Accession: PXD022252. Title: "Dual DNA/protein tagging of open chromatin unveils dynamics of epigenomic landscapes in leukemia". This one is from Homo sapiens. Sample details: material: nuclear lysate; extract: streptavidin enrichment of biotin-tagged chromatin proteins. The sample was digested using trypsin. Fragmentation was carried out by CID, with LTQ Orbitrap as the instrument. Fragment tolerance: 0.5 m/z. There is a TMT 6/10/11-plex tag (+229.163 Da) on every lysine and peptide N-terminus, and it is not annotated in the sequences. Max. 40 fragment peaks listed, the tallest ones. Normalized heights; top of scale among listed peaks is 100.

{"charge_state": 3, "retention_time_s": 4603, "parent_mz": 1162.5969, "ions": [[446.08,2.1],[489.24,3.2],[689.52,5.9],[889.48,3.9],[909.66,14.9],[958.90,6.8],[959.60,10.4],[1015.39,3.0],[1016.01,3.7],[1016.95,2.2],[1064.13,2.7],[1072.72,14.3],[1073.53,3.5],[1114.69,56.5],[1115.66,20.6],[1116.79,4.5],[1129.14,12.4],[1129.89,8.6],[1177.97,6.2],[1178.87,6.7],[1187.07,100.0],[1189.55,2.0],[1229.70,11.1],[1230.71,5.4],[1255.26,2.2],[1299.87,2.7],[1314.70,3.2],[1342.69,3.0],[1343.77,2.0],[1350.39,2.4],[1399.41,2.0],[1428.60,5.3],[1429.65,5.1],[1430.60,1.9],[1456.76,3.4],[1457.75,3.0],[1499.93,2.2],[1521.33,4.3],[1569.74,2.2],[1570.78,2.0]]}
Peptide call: TDREYQEYNPYEVLNLDPGATVAEIK
Posterior probability: 0.90
Mods: only the fixed ones | Formula: C150[13C]8H243N35[15N]2O51 | Backbone bonds with an ion: 12 of 25 | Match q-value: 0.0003 | Source protein: Translocation protein SEC63 homolog (SEC63, Q9UGP8)
Fragment ions: 446.08 b2, 489.24 y2, 689.52 y4, 889.48 y6, 909.66 b12++, 958.90 b13++, 1015.39 b14++, 1072.72 b15++, 1114.69 y9, 1115.66 y9 13C, 1129.14 b16++, 1187.07 b17++, 1229.70 y10, 1230.71 y10 13C, 1314.70 b8, 1342.69 y11, 1343.77 y11 13C, 1399.41 b22++, 1428.60 b9, 1429.65 b9 13C, 1456.76 y12, 1457.75 y12 13C